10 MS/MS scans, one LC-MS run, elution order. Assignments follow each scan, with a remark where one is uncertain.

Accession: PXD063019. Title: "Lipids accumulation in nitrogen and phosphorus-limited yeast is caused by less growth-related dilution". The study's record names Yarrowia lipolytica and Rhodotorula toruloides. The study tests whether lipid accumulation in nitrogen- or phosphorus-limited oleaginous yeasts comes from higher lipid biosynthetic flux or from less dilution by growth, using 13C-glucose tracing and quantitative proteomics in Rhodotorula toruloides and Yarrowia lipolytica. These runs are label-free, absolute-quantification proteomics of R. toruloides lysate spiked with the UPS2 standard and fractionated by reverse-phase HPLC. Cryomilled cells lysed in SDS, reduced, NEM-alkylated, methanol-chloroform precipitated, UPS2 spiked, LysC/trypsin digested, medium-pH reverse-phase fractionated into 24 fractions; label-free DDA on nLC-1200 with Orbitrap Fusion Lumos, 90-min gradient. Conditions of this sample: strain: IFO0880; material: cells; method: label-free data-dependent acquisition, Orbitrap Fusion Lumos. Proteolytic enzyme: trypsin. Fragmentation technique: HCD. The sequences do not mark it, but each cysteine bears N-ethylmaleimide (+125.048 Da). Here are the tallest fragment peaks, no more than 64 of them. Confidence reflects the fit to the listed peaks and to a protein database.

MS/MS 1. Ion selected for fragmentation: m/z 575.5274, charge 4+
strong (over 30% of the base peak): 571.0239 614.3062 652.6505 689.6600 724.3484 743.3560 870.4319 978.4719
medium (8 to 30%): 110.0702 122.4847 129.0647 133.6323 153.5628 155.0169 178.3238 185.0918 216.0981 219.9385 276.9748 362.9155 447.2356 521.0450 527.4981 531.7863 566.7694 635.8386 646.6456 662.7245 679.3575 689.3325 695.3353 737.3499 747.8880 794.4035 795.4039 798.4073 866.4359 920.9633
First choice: AGSQDTGSTHSSREPPTSQAGIK (high, 90%)
Assigned peaks:
ion	m/z
y19(3+)	652.6505
y19(2+)	978.4719
precursor-H2O(4+)	571.0239
y18(3+)	614.3062
y21(3+)	724.3484
y22(3+)	743.3560
y17(2+)	870.4319
y18(2+)	920.9633
y20(3+)	695.3353
y13(2+)	679.3575
y15(2+)	798.4073
y14(2+)	747.8880
y12(2+)	635.8386
b2	129.0647
b3	216.0981
imm(H)	110.0702

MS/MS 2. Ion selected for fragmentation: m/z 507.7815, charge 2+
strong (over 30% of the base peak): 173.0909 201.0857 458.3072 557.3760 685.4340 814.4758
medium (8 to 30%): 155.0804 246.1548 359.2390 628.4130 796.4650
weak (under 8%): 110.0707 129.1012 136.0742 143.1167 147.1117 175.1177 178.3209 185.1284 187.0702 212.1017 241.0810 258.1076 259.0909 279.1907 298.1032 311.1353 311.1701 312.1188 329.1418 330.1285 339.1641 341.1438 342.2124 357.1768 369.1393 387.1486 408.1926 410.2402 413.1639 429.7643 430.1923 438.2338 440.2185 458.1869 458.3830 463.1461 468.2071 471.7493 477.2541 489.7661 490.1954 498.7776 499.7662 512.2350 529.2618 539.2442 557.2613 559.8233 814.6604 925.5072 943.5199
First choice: AEEGAVVLAR (very high, 99%)
Assigned peaks:
ion	m/z
y8	814.4758
y7	685.4340
b2	201.0857
a2	173.0909
y4	458.3072
y5	557.3760
y3	359.2390
y6	628.4130
y2	246.1548
y8-H2O	796.4650
b3	330.1285
y1	175.1177
b5	458.1869
y9-H2O	925.5072
b4-H2O	369.1393
b4	387.1486
precursor-H2O(2+)	498.7776
a5	430.1923
internal EGA	258.1076
internal EE	259.0909
internal EE-H2O	241.0810
internal EG	187.0702
y5(2+)	279.1907
y3-NH3	342.2124
b3-H2O	312.1188
b6-H2O	539.2442
y9	943.5199
internal LA	185.1284
internal EGAV	357.1768

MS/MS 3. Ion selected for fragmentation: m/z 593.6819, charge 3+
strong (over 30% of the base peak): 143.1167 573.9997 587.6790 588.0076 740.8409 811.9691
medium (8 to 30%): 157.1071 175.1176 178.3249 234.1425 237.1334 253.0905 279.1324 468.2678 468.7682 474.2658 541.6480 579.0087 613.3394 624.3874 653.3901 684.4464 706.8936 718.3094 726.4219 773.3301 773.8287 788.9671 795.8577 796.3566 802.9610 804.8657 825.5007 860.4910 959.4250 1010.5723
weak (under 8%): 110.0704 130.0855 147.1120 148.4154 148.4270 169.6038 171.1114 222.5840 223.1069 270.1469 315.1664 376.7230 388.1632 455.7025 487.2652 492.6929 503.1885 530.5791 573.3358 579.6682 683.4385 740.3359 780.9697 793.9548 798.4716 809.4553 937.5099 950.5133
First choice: RPIGSLQGQVLRPTTR (very high, 99%)
Assigned peaks:
ion	m/z
precursor-NH3(3+)	588.0076
y15(2+)	811.9691
precursor-H2O(3+)	587.6790
internal IG-CO	143.1167
y1-H2O	157.1071
y1	175.1176
y6-NH3	726.4219
b15(2+)	802.9610
b6	624.3874
y4	474.2658
y13(2+)	706.8936
y15(3+)	541.6480
b12(2+)	653.3901
y7-NH3	825.5007
y5-NH3	613.3394
b2-NH3	237.1334
y9-NH3	1010.5723
b9	937.5099
b7(2+)	376.7230
b8	809.4553
internal IG	171.1114
b15-H2O(2+)	793.9548

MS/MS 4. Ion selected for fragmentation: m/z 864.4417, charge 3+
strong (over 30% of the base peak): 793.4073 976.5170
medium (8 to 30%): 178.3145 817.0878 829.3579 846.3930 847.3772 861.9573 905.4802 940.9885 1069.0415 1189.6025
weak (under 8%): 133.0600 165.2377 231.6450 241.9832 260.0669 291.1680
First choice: AAAPGSNAAASGPTGAAGQRPPLDTIGSK (high, 90%)
Assigned peaks:
ion	m/z
y26(3+)	793.4073
y21(2+)	976.5170
y19(2+)	905.4802
y20(2+)	940.9885
y26(2+)	1189.6025
y27(3+)	817.0878
y18(2+)	861.9573
y23(2+)	1069.0415
y3	291.1680

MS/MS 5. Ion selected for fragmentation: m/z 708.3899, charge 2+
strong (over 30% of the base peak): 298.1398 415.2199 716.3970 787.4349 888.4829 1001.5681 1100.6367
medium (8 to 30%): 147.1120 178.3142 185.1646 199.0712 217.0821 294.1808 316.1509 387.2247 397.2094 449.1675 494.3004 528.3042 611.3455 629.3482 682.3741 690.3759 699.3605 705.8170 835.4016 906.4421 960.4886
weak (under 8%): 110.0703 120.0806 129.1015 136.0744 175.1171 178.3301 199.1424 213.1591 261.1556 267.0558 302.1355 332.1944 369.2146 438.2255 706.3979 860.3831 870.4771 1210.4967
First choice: DTVVITAPTSVANK (very high, 99%)
Assigned peaks:
ion	m/z
y9	888.4829
y10	1001.5681
y7	716.3970
b3-H2O	298.1398
b4	415.2199
y8	787.4349
y11	1100.6367
b3	316.1509
b4-H2O	397.2094
b5	528.3042
a4	387.2247
internal VI-CO	185.1646
b7-H2O	682.3741
b2	217.0821
b2-H2O	199.0712
y7-NH3	699.3605
y1	147.1120
b6	629.3482
b6-H2O	611.3455
y9-H2O	870.4771
y3	332.1944
y1-H2O	129.1015
internal VI	213.1591
y2	261.1556

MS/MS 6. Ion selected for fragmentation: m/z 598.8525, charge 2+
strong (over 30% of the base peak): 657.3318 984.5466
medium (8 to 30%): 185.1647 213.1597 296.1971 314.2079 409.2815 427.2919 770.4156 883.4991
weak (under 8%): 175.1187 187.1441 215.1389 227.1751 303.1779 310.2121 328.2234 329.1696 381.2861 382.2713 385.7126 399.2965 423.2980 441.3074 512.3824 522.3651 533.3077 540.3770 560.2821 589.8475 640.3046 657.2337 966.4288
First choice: LVTLIPQEQR (very high, 99%)
Assigned peaks:
ion	m/z
y5	657.3318
y8	984.5466
y6	770.4156
a2	185.1647
b4-H2O	409.2815
b3	314.2079
b4	427.2919
b2	213.1597
b3-H2O	296.1971
y7	883.4991
internal TL	215.1389
internal TLI	328.2234
y5(2+)	329.1696
internal TL-CO	187.1441
b5-H2O	522.3651
a4	399.2965
b5	540.3770
y2	303.1779
a5	512.3824
precursor-H2O(2+)	589.8475
y5-NH3	640.3046
y6(2+)	385.7126
internal LI	227.1751
y1	175.1187
y4	560.2821
y9-H2O(2+)	533.3077
internal TLI-H2O	310.2121

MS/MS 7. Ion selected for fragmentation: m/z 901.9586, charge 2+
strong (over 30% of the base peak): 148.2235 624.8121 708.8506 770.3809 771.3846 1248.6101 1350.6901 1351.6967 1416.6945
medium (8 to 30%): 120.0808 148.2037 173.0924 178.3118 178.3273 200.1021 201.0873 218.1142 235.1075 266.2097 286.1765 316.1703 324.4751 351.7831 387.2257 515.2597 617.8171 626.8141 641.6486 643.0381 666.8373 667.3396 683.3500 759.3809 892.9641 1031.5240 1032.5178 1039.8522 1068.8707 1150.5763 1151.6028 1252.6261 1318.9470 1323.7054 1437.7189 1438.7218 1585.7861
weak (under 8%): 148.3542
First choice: TALTPAPSTVLTDSSADR (low, 60%); or none of these (low, 40%)
Assigned peaks:
ion	m/z
y14	1416.6945
y12	1248.6101
y12(2+)	624.8121
y14(2+)	708.8506
b4	387.2257
y15(2+)	759.3809
precursor-H2O(2+)	892.9641
b3	286.1765
b2	173.0924

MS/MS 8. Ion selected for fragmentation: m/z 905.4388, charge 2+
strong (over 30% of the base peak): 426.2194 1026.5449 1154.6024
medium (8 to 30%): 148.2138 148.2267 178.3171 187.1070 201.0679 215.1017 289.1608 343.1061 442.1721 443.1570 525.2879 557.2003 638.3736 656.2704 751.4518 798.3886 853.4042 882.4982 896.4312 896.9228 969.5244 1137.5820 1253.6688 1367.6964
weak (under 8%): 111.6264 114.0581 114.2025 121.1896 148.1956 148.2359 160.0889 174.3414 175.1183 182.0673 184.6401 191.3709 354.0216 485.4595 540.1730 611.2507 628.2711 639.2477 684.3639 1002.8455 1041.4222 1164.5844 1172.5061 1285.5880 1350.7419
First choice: DVCNVQGSMLLVHNR (very high, 99%)
Assigned peaks:
ion	m/z
y10	1154.6024
y9	1026.5449
y3	426.2194
y4	525.2879
y13(2+)	798.3886
b5	656.2704
b4	557.2003
internal CN	343.1061
precursor-NH3(2+)	896.9228
y8	969.5244
y5	638.3736
y2	289.1608
b3	443.1570
y11	1253.6688
y7	882.4982
y6	751.4518
internal VCN	442.1721
a2	187.1070
b2	215.1017
y10-NH3	1137.5820
precursor-H2O(2+)	896.4312
y1	175.1183
b11	1285.5880
y12(2+)	684.3639
a5	628.2711
b10	1172.5061
b4-NH3	540.1730
b5-NH3	639.2477
b9-H2O	1041.4222

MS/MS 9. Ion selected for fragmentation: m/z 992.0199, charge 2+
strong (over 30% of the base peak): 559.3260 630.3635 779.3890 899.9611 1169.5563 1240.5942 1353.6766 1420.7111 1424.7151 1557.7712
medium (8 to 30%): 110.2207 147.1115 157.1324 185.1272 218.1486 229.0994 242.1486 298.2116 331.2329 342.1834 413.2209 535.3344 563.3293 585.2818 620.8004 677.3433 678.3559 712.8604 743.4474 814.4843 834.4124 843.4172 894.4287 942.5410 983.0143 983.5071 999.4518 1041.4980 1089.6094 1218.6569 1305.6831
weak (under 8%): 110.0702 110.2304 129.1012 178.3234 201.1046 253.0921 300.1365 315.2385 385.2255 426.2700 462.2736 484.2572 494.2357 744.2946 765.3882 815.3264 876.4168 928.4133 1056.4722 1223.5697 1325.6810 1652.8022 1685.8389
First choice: AILQHDSEFQAIAPMLAK (very high, 99%)
Assigned peaks:
ion	m/z
y5	559.3260
b13	1424.7151
y6	630.3635
b12	1353.6766
y14(2+)	779.3890
b11	1240.5942
y13	1420.7111
y14	1557.7712
y16(2+)	899.9611
b10	1169.5563
y12	1305.6831
b11(2+)	620.8004
b6	678.3559
y10	1089.6094
precursor-NH3(2+)	983.5071
b8	894.4287
internal IAPM	413.2209
y2	218.1486
b5	563.3293
b9	1041.4980
b2	185.1272
y8	814.4843
internal PML	342.1834
precursor-H2O(2+)	983.0143
y15-H2O(2+)	834.4124
internal PM	229.0994
y3	331.2329
y7	743.4474
a2	157.1324
a5	535.3344
y15(2+)	843.4172
internal LQ	242.1486
y9	942.5410
b3	298.2116
y11	1218.6569
y1	147.1115
b13(2+)	712.8604
b10(2+)	585.2818
b12(2+)	677.3433
b7	765.3882
a12	1325.6810
b15	1652.8022
internal HD	253.0921
b4	426.2700
imm(H)	110.0702
internal PM-CO	201.1046
y1-H2O	129.1012
internal APM	300.1365
b8-H2O	876.4168
internal LQHD	494.2357
b11-NH3	1223.5697
y4	462.2736
y15	1685.8389

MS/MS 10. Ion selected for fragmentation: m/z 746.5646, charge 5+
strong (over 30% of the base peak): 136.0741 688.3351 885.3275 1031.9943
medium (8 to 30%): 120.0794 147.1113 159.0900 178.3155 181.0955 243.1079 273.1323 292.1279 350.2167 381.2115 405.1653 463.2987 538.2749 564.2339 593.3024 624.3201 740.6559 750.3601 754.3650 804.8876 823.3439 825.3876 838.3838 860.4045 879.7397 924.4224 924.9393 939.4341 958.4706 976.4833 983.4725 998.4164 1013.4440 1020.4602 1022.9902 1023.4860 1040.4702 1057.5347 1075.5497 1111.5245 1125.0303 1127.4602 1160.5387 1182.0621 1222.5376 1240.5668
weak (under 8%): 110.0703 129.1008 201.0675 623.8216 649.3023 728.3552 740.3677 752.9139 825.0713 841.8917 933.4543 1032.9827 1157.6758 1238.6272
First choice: LVHLPTCSVYQNWPTQQTPLHHVTCVDFSK (very high, 99%)
Assigned peaks:
ion	m/z
y17(2+)	1031.9943
imm(Y)	136.0741
y17(3+)	688.3351
y12(2+)	754.3650
y7	924.4224
imm(W)	159.0900
b9	1075.5497
b13-NH3(2+)	825.3876
y18(3+)	750.3601
b8-H2O	958.4706
b4	463.2987
y16(2+)	983.4725
b8	976.4833
y8	1023.4860
b3	350.2167
y13(2+)	804.8876
y19(2+)	1182.0621
y14-NH3(2+)	860.4045
y17-H2O(2+)	1022.9902
b18(2+)	1111.5245
y9	1160.5387
y6	823.3439
b9-H2O	1057.5347
imm(F)	120.0794
internal YQ	292.1279
y3	381.2115
y18(2+)	1125.0303
b9(2+)	538.2749
y1	147.1113
internal QN	243.1079
y1-H2O	129.1008
b10	1238.6272
imm(H)	110.0703
y10(2+)	649.3023